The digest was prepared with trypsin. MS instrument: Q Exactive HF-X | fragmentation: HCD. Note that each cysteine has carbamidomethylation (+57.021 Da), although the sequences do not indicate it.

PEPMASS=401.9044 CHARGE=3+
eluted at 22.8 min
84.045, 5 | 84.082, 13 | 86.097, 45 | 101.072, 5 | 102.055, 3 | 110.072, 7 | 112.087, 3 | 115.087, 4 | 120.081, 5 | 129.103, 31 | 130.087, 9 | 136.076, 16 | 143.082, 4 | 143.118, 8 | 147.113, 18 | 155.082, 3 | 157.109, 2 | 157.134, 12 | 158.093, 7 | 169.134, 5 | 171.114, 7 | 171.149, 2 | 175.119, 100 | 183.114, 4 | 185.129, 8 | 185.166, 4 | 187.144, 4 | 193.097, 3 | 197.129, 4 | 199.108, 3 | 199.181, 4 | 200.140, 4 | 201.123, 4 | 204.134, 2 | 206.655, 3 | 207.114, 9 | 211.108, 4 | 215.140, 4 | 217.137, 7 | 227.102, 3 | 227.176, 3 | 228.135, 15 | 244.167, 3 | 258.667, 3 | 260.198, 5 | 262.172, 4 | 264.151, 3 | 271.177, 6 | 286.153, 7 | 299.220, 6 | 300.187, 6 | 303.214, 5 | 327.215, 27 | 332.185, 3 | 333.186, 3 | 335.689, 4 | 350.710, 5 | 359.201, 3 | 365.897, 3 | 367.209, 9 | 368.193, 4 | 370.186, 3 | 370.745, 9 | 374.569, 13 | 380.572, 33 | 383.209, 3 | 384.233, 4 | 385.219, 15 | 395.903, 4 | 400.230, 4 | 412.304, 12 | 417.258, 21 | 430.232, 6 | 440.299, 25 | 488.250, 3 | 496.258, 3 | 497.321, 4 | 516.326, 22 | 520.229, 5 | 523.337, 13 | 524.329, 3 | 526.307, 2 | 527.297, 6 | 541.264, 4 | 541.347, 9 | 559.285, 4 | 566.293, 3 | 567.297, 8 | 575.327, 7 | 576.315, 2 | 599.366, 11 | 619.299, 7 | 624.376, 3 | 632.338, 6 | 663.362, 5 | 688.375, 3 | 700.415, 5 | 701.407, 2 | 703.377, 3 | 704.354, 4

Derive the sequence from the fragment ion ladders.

The precursor, m/z 401.9044 with charge state 3+, has neutral mass 1202.691 Da.

With water plus a proton (19.018) as the starting point, the y ladder from the C-terminus reads:
y1 175.119: +156.101 = R
y2 303.214: +128.095 = K
y3 417.258: +114.044 = N
y4 516.326: +99.068 = V
y5 663.362: +147.036 = M(+15.99)
Mass difference, last y ion to MH+: 540.34 = residues left unassigned

Start at 1.007 (a proton) and follow the b series from the N-terminus:
b ion 327.215: +326.208 = residues left unassigned
b ion 440.299: +113.084 = L/I
b ion 541.347: +101.048 = T
b ion 688.375: +147.028 = M(+15.99)

Together the steps give [326.208]LTM(ox)VNKR, with each open stretch written as its mass. L is written for L/I.

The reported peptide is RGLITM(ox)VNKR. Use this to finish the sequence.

326.208 = RGL (calculated 326.207)
Peptide mass: 1202.692 Da (calculated).

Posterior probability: 99%
Marked peaks:
175.119: y1
303.214: y2
417.258: y3
516.326: y4
258.667: y4++
663.362: y5
332.185: y5++
327.215: b3
440.299: b4
541.347: b5
271.177: b5++
688.375: b6
157.109: y1-H2O
158.093: y1-NH3
400.230: y3-NH3
599.366: y5-CH4SO
300.187: y5-CH4SO++
700.415: y6-CH4SO
523.337: b5-H2O
262.172: b5-H2O++
335.689: b6-H2O++
385.219: b7-H2O++
299.220: a3
412.304: a4
380.572: precursor-CH4SO+++
395.903: precursor-H2O+++
143.118: int GL-CO
171.114: int GL
187.144: int IT-CO
197.129: int IT-H2O
199.181: int LI-CO
215.140: int IT
227.176: int LI
84.082: imm(K-NH3)
86.097: imm(L/I)
112.087: imm(R-NH3)